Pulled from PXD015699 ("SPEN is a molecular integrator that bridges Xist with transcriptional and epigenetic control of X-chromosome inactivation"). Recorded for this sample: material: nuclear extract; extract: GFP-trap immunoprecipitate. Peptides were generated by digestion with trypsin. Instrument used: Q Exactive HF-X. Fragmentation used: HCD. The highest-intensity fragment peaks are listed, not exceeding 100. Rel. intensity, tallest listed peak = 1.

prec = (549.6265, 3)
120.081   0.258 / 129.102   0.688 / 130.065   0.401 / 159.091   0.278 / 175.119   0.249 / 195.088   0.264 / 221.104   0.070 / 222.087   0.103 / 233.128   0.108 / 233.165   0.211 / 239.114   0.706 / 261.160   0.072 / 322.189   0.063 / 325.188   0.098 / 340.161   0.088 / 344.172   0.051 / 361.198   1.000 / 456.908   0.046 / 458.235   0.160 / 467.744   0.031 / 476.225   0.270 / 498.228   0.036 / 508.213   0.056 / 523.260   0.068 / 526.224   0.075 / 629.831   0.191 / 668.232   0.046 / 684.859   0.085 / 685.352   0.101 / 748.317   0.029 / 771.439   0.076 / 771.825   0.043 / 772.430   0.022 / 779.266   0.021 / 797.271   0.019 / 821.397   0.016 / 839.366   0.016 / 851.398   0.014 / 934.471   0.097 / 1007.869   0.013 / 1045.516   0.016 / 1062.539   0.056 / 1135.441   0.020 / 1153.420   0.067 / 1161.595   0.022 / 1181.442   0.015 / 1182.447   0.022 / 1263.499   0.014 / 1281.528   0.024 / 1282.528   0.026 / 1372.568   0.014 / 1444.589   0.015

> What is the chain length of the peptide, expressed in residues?
The peptide has 14 residues.

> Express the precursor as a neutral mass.
1645.858 Da. Working: subtract the proton mass 1.00728 from the m/z, then multiply by 3.

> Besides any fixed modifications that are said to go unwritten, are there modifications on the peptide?
No reportable modification.

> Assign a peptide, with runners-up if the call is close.
LFQPVQYGQKPEGR
Confidence: very strong, 99%

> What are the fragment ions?
120.08 immonium F
175.12 y1
233.17 a2
261.16 b2
325.19 QPV internal
458.24 y4
467.74 y8++
523.26 y9-NH3++
629.83 y11++
684.86 y12-H2O++
685.35 y12-NH3++
934.47 y8
1045.52 y9-NH3
1062.54 y9
1161.60 y10

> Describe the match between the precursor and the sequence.
Computed m/z 549.6265, giving 0.0 ppm error.